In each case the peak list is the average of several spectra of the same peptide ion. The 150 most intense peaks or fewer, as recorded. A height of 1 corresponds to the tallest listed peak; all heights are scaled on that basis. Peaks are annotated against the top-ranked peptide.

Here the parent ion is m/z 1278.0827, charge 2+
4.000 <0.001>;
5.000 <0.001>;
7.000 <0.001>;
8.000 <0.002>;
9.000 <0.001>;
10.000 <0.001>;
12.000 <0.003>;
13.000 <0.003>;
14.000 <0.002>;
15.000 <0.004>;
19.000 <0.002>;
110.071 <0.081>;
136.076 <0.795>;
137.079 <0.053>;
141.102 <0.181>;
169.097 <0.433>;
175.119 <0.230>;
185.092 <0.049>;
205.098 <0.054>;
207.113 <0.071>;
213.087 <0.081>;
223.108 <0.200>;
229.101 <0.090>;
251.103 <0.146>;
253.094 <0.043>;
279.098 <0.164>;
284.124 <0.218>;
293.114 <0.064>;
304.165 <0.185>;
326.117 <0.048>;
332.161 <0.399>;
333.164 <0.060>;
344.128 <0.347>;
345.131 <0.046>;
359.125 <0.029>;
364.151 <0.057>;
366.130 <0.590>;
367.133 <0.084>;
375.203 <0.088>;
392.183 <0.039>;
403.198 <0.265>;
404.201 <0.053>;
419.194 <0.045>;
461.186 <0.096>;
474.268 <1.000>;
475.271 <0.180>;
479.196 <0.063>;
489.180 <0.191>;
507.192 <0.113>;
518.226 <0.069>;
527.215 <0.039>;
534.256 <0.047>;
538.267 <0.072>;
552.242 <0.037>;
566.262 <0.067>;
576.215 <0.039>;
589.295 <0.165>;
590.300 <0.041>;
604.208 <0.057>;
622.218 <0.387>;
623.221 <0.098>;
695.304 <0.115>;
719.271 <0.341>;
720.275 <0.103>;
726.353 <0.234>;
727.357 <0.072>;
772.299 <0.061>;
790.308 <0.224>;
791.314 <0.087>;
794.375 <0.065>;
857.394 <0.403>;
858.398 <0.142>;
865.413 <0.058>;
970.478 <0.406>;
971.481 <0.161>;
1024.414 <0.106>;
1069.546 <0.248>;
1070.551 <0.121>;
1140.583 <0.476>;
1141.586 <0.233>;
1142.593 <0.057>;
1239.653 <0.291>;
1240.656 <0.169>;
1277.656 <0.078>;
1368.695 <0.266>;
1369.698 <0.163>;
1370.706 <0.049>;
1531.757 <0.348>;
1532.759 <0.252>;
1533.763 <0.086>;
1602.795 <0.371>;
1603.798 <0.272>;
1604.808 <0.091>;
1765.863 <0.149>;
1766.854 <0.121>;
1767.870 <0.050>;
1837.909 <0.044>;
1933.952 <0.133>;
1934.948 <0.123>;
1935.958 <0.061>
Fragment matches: 175.12 = y1; 304.17 = y2; 474.27 = y4; 589.30 = y5; 726.35 = y6; 857.39 = y7; 970.48 = y8; 1069.55 = y9; 1140.58 = y10; 1239.65 = y11; 1368.70 = y12; 1531.76 = y13; 1602.80 = y14; 1765.86 = y15; 1933.95 = y17; 344.13 = b3; 507.19 = b4; 622.22 = b5; 719.27 = b6; 790.31 = b7; 1024.41 = b9; 326.12 = b3-H2O; 489.18 = b4-H2O; 604.21 = b5-H2O; 772.30 = b7-H2O; 229.10 = a2; 479.20 = a4; 141.10 = internal PA-CO; 169.10 = internal PA; 185.09 = internal DP-CO; 213.09 = internal DP; 223.11 = internal SY-CO; 251.10 = internal SY; 253.09 = internal HD; 279.10 = internal YD; 284.12 = internal DPA; 293.11 = internal YE; 332.16 = internal PAY; 364.15 = internal AYE; 366.13 = internal SYD; 392.18 = internal YEV; 403.20 = internal PAYA; 527.22 = internal YAYE; 566.26 = internal PAYAY; 695.30 = internal PAYAYE; 110.07 = immonium H; 136.08 = immonium Y; 137.08 = immonium Y isotope; 333.16 = internal PAY isotope; 345.13 = b3 isotope; 367.13 = internal SYD isotope; 404.20 = internal PAYA isotope; 475.27 = y4 isotope; 590.30 = y5 isotope; 623.22 = b5 isotope; 720.28 = b6 isotope; 727.36 = y6 isotope; 791.31 = b7 isotope; 858.40 = y7 isotope; 971.48 = y8 isotope; 1070.55 = y9 isotope; 1141.59 = y10 isotope; 1142.59 = y10 2nd isotope; 1240.66 = y11 isotope; 1369.70 = y12 isotope; 1370.71 = y12 2nd isotope; 1532.76 = y13 isotope; 1533.76 = y13 2nd isotope; 1603.80 = y14 isotope; 1604.81 = y14 2nd isotope; 1766.85 = y15 isotope; 1767.87 = y15 2nd isotope; 1934.95 = y17 isotope; 1935.96 = y17 2nd isotope
Ranked matches:
1. C(+39.99)ISYDPAYAYEVAVIMHDGLER - 0.99
Theoretical neutral mass: 2554.1508 Da
Bond coverage: 18 of 21
Protein match: Pyruvate dehydrogenase E1 component (aceE, P0AFG8)
Position in protein: 656-677
Species: Escherichia coli
Order taken from the database: C1-S3, G19-L20

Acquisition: The specimen is from Escherichia coli. Tandem mass spectra were obtained by HCD.